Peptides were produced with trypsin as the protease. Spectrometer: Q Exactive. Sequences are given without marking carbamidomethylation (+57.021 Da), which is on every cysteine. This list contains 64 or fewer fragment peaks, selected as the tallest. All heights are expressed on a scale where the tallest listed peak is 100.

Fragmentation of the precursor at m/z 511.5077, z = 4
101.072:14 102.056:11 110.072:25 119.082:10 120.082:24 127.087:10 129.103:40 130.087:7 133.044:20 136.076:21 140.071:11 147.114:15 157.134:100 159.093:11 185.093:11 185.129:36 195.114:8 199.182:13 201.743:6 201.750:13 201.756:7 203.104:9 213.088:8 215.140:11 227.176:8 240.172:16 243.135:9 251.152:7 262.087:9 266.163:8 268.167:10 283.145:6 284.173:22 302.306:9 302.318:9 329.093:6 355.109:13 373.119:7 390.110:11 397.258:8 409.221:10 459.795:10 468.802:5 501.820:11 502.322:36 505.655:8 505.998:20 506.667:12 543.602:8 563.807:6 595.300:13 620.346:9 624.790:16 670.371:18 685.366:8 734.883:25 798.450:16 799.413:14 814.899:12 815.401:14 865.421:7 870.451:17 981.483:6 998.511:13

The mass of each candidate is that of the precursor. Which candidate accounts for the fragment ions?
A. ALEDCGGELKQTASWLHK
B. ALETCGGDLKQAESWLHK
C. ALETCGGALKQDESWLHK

ALETCGGDLKQAESWLHK, candidate B. Ion matches (b and y): 7 for A, 14 for B and 11 for C.

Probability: 99%
Peak labels: 147.114 y(1) | 284.173 y(2) | 397.258 y(3) | 670.371 y(5) | 799.413 y(6) | 870.451 y(7) | 998.511 y(8) | 563.807 y(9)++ | 620.346 y(10)++ | 734.883 y(13)++ | 814.899 y(14)++ | 543.602 y(14)+++ | 865.421 y(15)++ | 185.129 b(2) | 129.103 y(1)-H2O | 130.087 y(1)-NH3 | 266.163 y(2)-H2O | 981.483 y(8)-NH3 | 157.134 a(2) | 215.140 internal LE-CO | 243.135 internal LE | 251.152 internal LH | 262.087 internal TC | 390.110 internal CGGD | 101.072 imm(Q) | 102.056 imm(E) | 110.072 imm(H) | 133.044 imm(C(cam)) | 159.093 imm(W) | 815.401 y(14)++ 13C